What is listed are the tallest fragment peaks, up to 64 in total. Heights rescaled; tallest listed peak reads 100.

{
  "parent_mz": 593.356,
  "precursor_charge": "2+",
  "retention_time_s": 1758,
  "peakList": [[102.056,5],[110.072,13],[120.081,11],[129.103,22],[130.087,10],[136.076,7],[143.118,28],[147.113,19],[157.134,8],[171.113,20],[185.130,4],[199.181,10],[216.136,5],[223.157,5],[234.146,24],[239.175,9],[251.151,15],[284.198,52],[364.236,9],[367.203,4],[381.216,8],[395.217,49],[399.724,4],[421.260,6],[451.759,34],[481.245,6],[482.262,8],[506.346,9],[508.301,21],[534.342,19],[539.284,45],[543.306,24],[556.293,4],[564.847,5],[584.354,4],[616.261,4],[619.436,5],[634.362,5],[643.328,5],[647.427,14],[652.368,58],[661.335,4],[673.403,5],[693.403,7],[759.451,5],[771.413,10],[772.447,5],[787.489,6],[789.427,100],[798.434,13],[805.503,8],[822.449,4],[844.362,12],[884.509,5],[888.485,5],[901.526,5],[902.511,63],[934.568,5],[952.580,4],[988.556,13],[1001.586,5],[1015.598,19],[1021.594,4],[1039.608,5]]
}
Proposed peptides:
#1 GLIIHLGTFSK - toss-up
#2 GIIIHLGTFSK - toss-up
Leucine and isoleucine cannot be told apart here.
Observed mass: 1184.697 Da
What each peak is under the best match:
110.07 immonium H
120.08 immonium F
129.10 y1-H2O+
130.09 y1-NH3+
143.12 a2+
147.11 y1+
171.11 b2+
216.14 y2-H2O+
223.16 int. IH-CO
234.15 y2+
251.15 int. IH
284.20 b3+
364.24 int. IIH
381.22 y3+
395.22 y7++
421.26 int. IHLG
451.76 y8++
482.26 y4+
506.35 a5+
508.30 y9++
534.34 b5+
539.28 y5+
564.85 y10++
584.35 prec-H2O++
634.36 y6-H2O+
647.43 b6+
652.37 y6+
771.41 y7-H2O+
787.49 b8-H2O+
789.43 y7+
805.50 b8+
884.51 y8-H2O+
902.51 y8+
1015.60 y9+
1021.59 b10-H2O+
1039.61 b10+

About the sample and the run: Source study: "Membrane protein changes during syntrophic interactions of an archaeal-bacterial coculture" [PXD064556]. Organisms in this study: Nitratidesulfovibrio vulgaris str. Hildenborough and Methanococcus maripaludis S2. Sample details: treatment: monoculture; material: whole cells; medium: CCMA medium, anaerobic, 37 °C; time: stationary phase. Digestion enzyme: trypsin. Mass spectrometer: Orbitrap Exploris 480. Fragmentation method: HCD.